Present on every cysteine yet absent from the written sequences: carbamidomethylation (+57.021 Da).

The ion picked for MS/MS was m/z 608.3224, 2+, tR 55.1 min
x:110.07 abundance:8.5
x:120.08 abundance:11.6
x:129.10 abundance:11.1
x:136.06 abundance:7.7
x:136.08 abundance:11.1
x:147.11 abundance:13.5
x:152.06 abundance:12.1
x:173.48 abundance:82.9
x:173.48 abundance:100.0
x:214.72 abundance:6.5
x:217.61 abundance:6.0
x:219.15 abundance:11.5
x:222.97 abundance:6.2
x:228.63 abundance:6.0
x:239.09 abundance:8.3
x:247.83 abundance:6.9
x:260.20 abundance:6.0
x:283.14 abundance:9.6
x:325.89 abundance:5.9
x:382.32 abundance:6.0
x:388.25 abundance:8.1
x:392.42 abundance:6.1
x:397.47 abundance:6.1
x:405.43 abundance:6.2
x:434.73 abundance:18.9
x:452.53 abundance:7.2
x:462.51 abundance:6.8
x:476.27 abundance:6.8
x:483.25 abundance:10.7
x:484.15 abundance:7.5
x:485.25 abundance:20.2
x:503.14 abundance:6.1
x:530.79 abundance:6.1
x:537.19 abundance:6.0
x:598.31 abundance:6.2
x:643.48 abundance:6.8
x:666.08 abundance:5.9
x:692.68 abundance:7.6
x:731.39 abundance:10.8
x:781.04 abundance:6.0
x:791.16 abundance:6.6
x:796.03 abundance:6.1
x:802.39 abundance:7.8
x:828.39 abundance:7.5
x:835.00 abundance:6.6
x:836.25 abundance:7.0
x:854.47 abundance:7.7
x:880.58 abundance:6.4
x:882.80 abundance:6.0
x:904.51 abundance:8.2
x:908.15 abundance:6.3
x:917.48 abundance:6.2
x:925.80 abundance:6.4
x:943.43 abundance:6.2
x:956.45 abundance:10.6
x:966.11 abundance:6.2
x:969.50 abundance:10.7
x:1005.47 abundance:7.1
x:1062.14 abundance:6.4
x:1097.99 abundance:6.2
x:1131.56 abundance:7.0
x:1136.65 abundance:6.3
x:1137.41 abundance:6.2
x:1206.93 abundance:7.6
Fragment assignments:
147.11,y1
260.20,y2
388.25,y4
731.39,y7
434.73,y8(2+)
969.50,y9
485.25,b4
828.39,b7
956.45,b9
129.10,y1-H2O
219.15,a2
110.07,Imm-H
120.08,Imm-F
Proposed peptide: FVTHIDDGAIK, probability 99%
Modified residues: none
Error: +0.6 ppm
Cleavages seen: 6 of 10
Source protein: Methyltransferase type 11 domain-containing protein (CHLRE_06g278236v5, A0A2K3DPB0)
Protein's organism: Chlamydomonas reinhardtii
Measured neutral mass: 1214.630 Da

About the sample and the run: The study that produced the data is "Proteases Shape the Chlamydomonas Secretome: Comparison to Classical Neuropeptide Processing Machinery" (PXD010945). Organism: Chlamydomonas reinhardtii. Sample details: material: soluble secretome of mating gametes; extract: SDS-PAGE gel slice, tryptic digest. Enzymatic digestion was performed using trypsin. Acquisition: HCD on Orbitrap Fusion.